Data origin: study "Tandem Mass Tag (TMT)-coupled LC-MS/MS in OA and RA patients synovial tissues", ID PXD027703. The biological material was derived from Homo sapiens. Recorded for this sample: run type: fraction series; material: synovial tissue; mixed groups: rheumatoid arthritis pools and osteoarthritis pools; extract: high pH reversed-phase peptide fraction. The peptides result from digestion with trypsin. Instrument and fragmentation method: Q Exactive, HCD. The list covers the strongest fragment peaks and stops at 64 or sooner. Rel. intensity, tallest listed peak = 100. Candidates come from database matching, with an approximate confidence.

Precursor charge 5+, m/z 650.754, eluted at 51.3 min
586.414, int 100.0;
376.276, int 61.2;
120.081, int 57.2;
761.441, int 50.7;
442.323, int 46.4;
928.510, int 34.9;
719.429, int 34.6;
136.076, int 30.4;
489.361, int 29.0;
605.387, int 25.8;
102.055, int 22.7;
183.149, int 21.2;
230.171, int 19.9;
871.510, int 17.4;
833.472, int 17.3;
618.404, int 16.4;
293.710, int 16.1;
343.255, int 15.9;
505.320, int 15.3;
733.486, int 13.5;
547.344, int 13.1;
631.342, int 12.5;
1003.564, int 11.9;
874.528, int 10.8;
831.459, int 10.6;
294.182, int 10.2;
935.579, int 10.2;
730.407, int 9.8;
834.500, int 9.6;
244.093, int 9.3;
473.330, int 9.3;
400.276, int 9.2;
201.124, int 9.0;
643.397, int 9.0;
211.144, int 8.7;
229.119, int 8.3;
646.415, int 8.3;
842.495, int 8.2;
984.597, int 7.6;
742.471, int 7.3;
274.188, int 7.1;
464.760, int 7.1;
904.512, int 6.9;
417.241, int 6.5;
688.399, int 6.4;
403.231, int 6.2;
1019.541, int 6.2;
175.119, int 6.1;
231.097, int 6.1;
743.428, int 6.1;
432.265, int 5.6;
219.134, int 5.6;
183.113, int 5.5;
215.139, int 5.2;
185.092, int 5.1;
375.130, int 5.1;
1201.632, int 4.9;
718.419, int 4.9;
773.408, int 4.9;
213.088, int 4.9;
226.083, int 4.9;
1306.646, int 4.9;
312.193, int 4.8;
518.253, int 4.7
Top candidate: (tmt)-IVYNNADGTEINEVEVDPITTFPLK(tmt)
Assignment confidence: near certain, 99%
Elemental formula: C141[13C]8H235N31[15N]2O47; Theoretical neutral mass: 3248.7222 Da; Organism: Homo sapiens; Observed mass: 3248.734 Da; Residues the ladder does not order: G8-E10, I11-I19
Annotated peaks:
m/z 376.276: y1
m/z 489.361: y2
m/z 586.414: y3
m/z 293.710: y3^2
m/z 733.486: y4
m/z 935.579: y6
m/z 343.255: b1
m/z 442.323: b2
m/z 605.387: b3
m/z 719.429: b4
m/z 833.472: b5
m/z 904.512: b6
m/z 1019.541: b7
m/z 1306.646: b10
m/z 183.149: PI-CO internal
m/z 185.092: DP-CO internal
m/z 201.124: EV-CO internal
m/z 211.144: PI internal
m/z 213.088: DP internal
m/z 215.139: IT internal
m/z 226.083: NE-H2O internal
m/z 229.119: EV internal
m/z 231.097: TE internal
m/z 244.093: NE internal
m/z 294.182: PIT-H2O internal
m/z 312.193: PIT internal
m/z 102.055: immonium E
m/z 120.081: immonium F
m/z 136.076: immonium Y
m/z 230.171: intact tag